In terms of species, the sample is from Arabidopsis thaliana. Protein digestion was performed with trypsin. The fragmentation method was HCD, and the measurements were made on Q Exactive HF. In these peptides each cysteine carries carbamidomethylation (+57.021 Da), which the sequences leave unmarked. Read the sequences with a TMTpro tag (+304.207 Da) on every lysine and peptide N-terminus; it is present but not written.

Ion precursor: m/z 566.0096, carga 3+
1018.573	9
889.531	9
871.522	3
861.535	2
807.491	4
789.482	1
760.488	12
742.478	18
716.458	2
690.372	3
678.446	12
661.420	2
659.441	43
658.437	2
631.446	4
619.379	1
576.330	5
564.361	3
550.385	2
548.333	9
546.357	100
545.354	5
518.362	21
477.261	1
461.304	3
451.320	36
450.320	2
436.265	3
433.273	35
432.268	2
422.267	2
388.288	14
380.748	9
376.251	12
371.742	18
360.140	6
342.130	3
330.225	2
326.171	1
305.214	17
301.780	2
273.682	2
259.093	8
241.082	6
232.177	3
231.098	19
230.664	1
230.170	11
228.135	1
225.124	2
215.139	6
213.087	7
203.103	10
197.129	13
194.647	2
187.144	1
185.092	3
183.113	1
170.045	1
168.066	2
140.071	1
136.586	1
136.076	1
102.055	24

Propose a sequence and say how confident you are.
AGIITEELNK, probability 0.99

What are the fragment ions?
102.055 [E immonium], 187.144 [IT-CO internal], 197.129 [IT-H2O internal], 203.103 [TE-CO internal], 213.087 [TE-H2O internal], 215.139 [IT internal], 228.135 [LN internal], 231.098 [TE internal], 241.082 [EE-H2O internal], 259.093 [EE internal], 305.214 [intact tag], 342.130 [TEE-H2O internal], 360.140 [TEE internal], 376.251 [b1], 433.273 [b2], 451.320 [y1], 518.362 [a3], 546.357 [b3], 548.333 [y2-NH3], 631.446 [a4], 659.441 [b4], 661.420 [y3-NH3], 678.446 [y3], 742.478 [b5-H2O], 760.488 [b5], 789.482 [y4-H2O], 807.491 [y4], 861.535 [a6], 871.522 [b6-H2O], 889.531 [b6], 1018.573 [b7]

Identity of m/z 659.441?
m/z 659.441 corresponds to b4, i.e. the first 4 residues (AGII), charge 1+.

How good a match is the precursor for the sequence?
Since the calculated m/z is 566.0094, the error works out to +0.3 ppm.

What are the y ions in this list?
y1, y3 and y4.

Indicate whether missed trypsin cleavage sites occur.
There are none.